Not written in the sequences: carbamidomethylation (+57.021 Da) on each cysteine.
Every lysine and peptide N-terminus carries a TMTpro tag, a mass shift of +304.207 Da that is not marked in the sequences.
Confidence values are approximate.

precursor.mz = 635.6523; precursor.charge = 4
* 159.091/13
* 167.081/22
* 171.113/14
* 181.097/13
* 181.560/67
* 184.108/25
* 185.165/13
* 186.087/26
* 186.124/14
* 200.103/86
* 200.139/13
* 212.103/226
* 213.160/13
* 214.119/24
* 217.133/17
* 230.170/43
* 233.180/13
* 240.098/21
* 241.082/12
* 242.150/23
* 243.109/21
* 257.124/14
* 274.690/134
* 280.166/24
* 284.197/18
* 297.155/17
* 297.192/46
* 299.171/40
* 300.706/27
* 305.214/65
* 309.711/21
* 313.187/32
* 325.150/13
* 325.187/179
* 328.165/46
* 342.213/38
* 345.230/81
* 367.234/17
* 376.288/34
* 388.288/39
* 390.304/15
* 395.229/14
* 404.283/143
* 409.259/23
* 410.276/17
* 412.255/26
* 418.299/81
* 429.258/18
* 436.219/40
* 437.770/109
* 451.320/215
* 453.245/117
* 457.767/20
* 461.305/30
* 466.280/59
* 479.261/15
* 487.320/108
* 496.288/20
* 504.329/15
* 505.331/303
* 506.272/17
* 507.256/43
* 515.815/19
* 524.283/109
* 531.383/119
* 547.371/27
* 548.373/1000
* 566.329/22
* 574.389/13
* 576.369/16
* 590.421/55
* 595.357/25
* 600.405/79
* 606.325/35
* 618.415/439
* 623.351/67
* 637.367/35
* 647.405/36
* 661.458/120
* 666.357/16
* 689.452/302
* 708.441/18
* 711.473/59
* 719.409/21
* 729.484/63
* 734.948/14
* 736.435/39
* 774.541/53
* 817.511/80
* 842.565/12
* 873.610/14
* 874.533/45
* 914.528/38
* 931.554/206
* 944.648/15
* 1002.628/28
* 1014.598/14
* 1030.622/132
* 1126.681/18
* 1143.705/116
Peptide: VTIAQGGVLPNIQAVLLPK
How sure: 0.99
Other possibilities: none
Formula: C105[13C]14H205N25[15N]4O30
Mass error: +1.7 ppm
Bond coverage: 15 of 18
Residues the ladder does not order: P10-Q13
Ions assigned:
171.113: int AV
184.108: int PN-28
185.165: int VL-28
186.087: int QG
200.103: int AQ
212.103: int PN
213.160: int VL
214.119: int GGV
242.150: int IQ
243.109: int QGG
257.124: int AQG
274.690: y2^2
284.197: int AVL
299.171: int QAV
305.214: cleaved tag
313.187: int IAQ
325.187: int LPN
367.234: int GVLP
376.288: a1
404.283: b1
412.255: int IQAV
451.320: y1
453.245: int PNIQ
487.320: b2-18
505.331: b2
524.283: int PNIQA
548.373: y2
590.421: a3
600.405: b3-18
618.415: b3
623.351: int PNIQAV
661.458: y3
689.452: b4
774.541: y4
817.511: b5
873.610: y5
874.533: b6
914.528: b7-17
931.554: b7
944.648: y6
1002.628: a8
1030.622: b8
1126.681: b9-17
1143.705: b9

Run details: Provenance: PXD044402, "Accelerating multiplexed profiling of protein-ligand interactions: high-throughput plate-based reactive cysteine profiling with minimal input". The material is from Homo sapiens. Recorded for this sample: strain: HEK293T; material: cell lysate; extract: DBIA-labelled cysteine peptides, streptavidin enrichment. Digestion protease: trypsin. Fragmentation: HCD; instrument: Orbitrap Eclipse.